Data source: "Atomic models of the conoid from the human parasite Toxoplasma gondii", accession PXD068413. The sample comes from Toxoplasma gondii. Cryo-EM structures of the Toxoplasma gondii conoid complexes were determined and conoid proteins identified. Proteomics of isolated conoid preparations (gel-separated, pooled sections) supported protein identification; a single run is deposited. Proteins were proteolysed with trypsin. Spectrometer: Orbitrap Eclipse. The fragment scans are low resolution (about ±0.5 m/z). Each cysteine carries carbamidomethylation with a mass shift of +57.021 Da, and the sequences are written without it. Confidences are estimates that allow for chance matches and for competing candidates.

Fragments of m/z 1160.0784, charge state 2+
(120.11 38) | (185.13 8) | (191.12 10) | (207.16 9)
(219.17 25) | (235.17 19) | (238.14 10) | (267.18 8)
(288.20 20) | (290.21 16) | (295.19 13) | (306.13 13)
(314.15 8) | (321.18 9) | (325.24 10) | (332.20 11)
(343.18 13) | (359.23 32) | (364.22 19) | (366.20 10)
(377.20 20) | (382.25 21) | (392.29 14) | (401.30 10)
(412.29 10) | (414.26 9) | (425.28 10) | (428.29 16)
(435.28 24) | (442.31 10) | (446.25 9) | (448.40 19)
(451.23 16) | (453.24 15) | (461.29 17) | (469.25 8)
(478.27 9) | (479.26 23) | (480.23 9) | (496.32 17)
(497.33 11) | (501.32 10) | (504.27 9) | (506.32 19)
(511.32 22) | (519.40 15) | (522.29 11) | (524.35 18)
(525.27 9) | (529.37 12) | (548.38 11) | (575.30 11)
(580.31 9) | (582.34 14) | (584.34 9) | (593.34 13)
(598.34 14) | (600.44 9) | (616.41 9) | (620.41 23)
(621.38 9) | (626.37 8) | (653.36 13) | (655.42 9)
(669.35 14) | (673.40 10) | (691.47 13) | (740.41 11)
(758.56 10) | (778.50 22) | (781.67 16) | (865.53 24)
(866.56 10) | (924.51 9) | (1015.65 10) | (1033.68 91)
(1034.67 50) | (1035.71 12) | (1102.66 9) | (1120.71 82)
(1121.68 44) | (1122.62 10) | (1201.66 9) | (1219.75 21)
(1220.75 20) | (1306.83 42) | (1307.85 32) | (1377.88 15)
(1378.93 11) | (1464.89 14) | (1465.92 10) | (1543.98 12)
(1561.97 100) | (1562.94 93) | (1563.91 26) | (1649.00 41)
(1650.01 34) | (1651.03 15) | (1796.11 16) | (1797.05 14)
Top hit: FAASFFSPSASVSPASSATASTLK
Est. probability: 99%
Modifications: none | Calculated monoisotopic mass: 2318.1430 Da | Protein: ATP-dependent metallopeptidase HflB subfamily protein (TGME49_300020, S8ET60) | Protein positions: 167-190 | Taxon: Toxoplasma gondii
Peak assignments: 448.40 y4, 519.40 y5, 620.41 y6, 691.47 y7, 778.50 y8, 865.53 y9, 1033.68 y11, 1120.71 y12, 1219.75 y13, 1306.83 y14, 1377.88 y15, 1464.89 y16, 1561.97 y17, 781.67 y17++, 1649.00 y18, 1796.11 y19, 219.17 b2, 290.21 b3, 377.20 b4, 524.35 b5, 758.56 b7, 1102.66 y12-H2O, 359.23 b4-H2O, 506.32 b5-H2O, 653.36 b6-H2O, 740.41 b7-H2O, 924.51 b9-H2O, 191.12 a2, 496.32 a5, 1015.65 y11-H2O or y21++, 621.38 y6 isotope, 866.56 y9 isotope, 1034.67 y11 isotope, 1121.68 y12 isotope, 1220.75 y13 isotope, 1307.85 y14 isotope, 1378.93 y15 isotope, 1465.92 y16 isotope, 1562.94 y17 isotope, 1650.01 y18 isotope, 1797.05 y19 isotope